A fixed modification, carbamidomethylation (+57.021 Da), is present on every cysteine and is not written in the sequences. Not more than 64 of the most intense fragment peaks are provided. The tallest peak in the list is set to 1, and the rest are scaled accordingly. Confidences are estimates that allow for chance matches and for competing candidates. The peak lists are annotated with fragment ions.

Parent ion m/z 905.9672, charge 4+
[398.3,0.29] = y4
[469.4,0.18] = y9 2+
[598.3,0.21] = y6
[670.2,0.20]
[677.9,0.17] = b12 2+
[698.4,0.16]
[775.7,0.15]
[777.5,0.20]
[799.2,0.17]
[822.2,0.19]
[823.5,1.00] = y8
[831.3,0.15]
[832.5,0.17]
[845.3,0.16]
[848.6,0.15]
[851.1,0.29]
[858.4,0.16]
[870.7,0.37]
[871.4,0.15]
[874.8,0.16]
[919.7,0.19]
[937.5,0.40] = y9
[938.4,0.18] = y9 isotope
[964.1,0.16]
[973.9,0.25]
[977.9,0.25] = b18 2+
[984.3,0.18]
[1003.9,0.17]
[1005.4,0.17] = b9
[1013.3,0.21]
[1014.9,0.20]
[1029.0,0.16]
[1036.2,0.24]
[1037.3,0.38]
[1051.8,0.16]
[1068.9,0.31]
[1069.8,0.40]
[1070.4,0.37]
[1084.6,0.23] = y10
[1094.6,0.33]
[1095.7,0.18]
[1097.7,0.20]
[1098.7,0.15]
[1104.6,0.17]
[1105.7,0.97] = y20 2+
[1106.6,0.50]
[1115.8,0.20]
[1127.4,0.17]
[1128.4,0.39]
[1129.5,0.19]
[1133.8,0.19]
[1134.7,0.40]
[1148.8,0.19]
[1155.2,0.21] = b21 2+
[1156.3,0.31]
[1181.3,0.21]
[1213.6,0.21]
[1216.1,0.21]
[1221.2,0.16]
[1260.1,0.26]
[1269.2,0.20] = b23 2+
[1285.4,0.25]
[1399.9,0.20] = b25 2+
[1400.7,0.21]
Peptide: LNSK[Label:13C(6)15N(2)]PQDLTDAYGPPSNFLEIDIFNPQTVGVGR[Label:13C(6)15N(4)]
Posterior probability: 90%
Monoisotopic mass: 3619.8277 Da
Precursor error: +3.3 ppm
Backbone bonds with an ion: 10 of 32
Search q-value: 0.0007
Protein: Sorting nexin-12 (SNX12, Q9UMY4)
Organism: Homo sapiens
Order not shown by the fragments: L1-T9, D10-Y12, P14-F18, L19-I21, D22-I23, P26-Q27, T28-V29, G30-R33

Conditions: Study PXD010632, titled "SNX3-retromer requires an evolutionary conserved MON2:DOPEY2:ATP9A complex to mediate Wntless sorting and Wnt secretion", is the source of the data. Source organism: Homo sapiens. Experimental condition: strain: RPE-1; material: cell lysate; extract: GFP nanotrap immunoprecipitation; silac channels: GFP (light), GFP-SNX3 (medium), GFP-SNX12 (heavy). Digestion protease: trypsin. Mass spectrometer: LTQ Orbitrap Velos. Fragmentation method: CID. Expect fragment mass errors of up to 0.5 m/z.